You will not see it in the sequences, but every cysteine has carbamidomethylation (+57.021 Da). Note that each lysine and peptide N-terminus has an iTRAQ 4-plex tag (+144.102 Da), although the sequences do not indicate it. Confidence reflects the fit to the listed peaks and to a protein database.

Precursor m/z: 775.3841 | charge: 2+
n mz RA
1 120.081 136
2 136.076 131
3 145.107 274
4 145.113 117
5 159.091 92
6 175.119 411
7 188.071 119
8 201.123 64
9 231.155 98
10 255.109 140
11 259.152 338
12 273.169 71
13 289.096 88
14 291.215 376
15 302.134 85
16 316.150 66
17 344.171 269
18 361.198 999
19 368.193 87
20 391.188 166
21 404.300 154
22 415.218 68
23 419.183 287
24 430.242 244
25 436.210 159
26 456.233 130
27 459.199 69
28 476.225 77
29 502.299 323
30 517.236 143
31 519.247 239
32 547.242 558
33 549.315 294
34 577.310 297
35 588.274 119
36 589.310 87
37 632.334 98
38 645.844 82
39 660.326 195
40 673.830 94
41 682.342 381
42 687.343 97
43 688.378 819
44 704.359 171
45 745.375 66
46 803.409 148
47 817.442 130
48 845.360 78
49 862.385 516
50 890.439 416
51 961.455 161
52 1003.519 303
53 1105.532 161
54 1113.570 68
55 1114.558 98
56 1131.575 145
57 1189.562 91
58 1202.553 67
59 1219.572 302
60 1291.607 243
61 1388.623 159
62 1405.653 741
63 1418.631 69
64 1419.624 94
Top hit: NCQLSDVLDRW
Match probability: 99%
Formula: C63[13C]3H104N19[15N]O21S
Precursor mass error: +3.9 ppm
Intensity explained: 53%
Bonds covered: 9 of 10
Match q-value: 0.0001
Measured neutral mass: 1548.754 Da
Fragment ions: 361.198 y2 | 476.225 y3 | 589.310 y4 | 688.378 y5 | 803.409 y6 | 890.439 y7 | 1003.519 y8 | 1131.575 y9 | 1291.607 y10 | 259.152 b1 | 419.183 b2 | 547.242 b3 | 660.326 b4 | 862.385 b6 | 961.455 b7 | 1189.562 b9 | 344.171 y2-NH3 | 459.199 y3-NH3 | 1113.570 y9-H2O | 1114.558 y9-NH3 | 845.360 b6-NH3 | 231.155 a1 | 391.188 a2 | 519.247 a3 | 632.334 a4 | 201.123 internal LS | 289.096 internal CQ | 302.134 internal SDV | 316.150 internal LSD | 415.218 internal LSDV | 159.091 W immonium

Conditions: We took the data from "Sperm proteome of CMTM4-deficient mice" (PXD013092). Material from Mus musculus was analysed. Digestion of the proteins employed trypsin. Tandem mass spectra were obtained on Q Exactive.